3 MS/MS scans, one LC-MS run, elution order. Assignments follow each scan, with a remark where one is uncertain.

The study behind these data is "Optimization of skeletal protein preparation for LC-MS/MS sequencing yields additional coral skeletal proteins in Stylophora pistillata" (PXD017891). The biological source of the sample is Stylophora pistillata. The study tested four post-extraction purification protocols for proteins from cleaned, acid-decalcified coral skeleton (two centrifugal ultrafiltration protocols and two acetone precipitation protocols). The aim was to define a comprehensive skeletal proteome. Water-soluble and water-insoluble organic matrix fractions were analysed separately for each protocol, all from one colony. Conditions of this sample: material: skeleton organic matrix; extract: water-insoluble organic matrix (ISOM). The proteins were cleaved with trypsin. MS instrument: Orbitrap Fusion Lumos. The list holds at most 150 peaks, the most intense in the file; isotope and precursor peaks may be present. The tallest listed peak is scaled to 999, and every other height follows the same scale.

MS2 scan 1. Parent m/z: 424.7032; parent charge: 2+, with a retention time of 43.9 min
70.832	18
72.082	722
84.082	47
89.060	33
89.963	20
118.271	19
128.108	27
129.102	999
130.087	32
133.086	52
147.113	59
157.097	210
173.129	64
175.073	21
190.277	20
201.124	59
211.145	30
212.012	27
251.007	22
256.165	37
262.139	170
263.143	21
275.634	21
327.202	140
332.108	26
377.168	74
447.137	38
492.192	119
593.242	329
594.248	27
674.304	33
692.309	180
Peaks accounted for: {"147.113": "y1+", "262.139": "y2+", "377.168": "y3+", "492.192": "y4+", "593.242": "y5+", "692.309": "y6+", "157.097": "b2+", "256.165": "b3+", "130.087": "y1-NH3+", "674.304": "y6-H2O+", "129.102": "a2+", "173.129": "internal-VT-CO", "201.124": "internal-VT", "332.108": "internal-TDD", "447.137": "internal-TDDD", "72.082": "immonium V", "84.082": "immonium K-NH3", "263.143": "y2+ M+1", "594.248": "y5+ M+1"}
Putative peptide: GVVTDDDK
Probability: 99%
Chemical formula: C34H57N9O16
Precursor mass error: -0.6 ppm

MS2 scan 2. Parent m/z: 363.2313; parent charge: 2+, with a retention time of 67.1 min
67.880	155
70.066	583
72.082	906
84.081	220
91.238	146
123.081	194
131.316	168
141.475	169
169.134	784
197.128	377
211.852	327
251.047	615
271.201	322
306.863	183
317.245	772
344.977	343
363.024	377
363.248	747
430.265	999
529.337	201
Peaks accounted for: {"430.265": "y4+", "529.337": "y5+", "197.128": "b2+", "169.134": "a2+", "70.066": "immonium P", "72.082": "immonium V", "84.081": "immonium K-NH3"}
Putative peptide: VPVPSVK
Probability: 80%

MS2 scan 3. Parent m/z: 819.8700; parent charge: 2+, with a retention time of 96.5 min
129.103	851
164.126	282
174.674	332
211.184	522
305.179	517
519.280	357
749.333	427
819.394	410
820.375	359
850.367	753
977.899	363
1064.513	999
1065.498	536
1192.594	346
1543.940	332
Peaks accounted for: {"305.179": "y3+", "519.280": "y5+", "749.333": "y7+", "850.367": "y8+", "1064.513": "y10+", "1192.594": "y11+", "129.103": "y1-H2O+"}
Putative peptide: SDDEKTITDDDVSAK
Probability: 90%
Chemical formula: C65H107N17O32
Precursor mass error: -0.8 ppm